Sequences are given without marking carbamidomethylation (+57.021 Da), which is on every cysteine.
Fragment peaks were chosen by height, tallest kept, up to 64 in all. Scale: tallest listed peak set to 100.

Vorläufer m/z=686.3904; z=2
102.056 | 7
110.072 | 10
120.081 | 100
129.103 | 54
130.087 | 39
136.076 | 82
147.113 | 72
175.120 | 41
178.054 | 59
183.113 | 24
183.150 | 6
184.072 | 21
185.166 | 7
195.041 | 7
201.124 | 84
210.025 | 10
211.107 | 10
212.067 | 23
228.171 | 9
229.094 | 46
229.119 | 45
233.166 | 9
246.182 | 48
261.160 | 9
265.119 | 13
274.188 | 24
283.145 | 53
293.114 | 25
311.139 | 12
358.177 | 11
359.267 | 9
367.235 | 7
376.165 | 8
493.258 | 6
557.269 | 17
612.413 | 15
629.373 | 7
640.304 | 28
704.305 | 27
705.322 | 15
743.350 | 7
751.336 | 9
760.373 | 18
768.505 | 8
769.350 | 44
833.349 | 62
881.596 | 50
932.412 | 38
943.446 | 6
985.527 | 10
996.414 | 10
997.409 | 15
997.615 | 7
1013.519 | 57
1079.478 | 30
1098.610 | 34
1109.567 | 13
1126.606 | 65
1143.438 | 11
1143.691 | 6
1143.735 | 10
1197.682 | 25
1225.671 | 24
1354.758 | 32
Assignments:
147.113: y1 +K
246.182: y2 +V
359.267: y3 +I
612.413: y6 +PGV
768.505: y7 +R
881.596: y8 +L
1143.691: y10 +FD
629.373: y11++ +N
229.094: b2 +NN
376.165: b3 +F
760.373: b6 +DLR
1013.519: b9 +PGV
1126.606: b10 +I
1225.671: b11 +V
129.103: y1-H2O
130.087: y1-NH3
228.171: y2-H2O
212.067: b2-NH3
743.350: b6-NH3
1109.567: b10-NH3
985.527: a9
1098.610: a10
1197.682: a11
367.235: int. PGVI
120.081: imm F
Best candidate: NNFDLRPGVIVK (confident)
Modified residues: none
Molecular formula: C62H102N18O17
Bonds covered: 9 of 11
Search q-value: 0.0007
Source protein: S-adenosylmethionine synthase (SMACR_04316, A0A8S8ZY57)
Protein's organism: Sordaria macrospora
Residues whose order the peaks leave open: P7-V9

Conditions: The material is from Sordaria macrospora. The digesting enzyme was trypsin. Source instrument: Q Exactive HF. The software merged each recognised isotope cluster into one peak at charge 1.